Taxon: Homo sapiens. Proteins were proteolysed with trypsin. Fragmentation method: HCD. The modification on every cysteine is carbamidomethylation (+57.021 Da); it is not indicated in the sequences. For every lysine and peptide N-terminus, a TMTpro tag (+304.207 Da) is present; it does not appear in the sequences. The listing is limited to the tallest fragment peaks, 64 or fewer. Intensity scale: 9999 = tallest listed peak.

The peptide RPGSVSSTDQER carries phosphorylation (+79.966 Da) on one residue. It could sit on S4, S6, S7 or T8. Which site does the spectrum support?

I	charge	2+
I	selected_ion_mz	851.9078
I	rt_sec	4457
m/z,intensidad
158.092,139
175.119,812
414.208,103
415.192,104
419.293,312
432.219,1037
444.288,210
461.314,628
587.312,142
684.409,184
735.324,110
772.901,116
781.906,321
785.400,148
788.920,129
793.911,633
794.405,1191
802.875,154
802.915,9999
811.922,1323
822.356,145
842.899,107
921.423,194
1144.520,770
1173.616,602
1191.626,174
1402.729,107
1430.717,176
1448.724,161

The evidence from y7 at 822.356 and y8 at 921.423 fits S4 and not S6. The assignment to S4 agrees with y6 at 735.324, y7 at 822.356 and y8 at 921.423, while the assignment to S7 does not. Judged by y6 at 735.324, y7 at 822.356 and y8 at 921.423, the fit is to S4 and not to T8. With the modification at S4, the peptide reads RPGS[Phospho]VSSTDQER.

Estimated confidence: secure, 99%
Annotated peaks: p-H3PO4++ at 802.92, y3 at 432.22, y1 at 175.12, y11-H3PO4 at 1144.52, b1 at 461.31, b9-H3PO4 at 1173.62, y8 at 921.42, b4-H3PO4 at 684.41, b11-H3PO4 at 1430.72, y7 at 822.36, b9-H3PO4++ at 587.31, y1-NH3 at 158.09, y6 at 735.32, p-H2O++ at 842.90, y3-NH3 at 415.19, y3-H2O at 414.21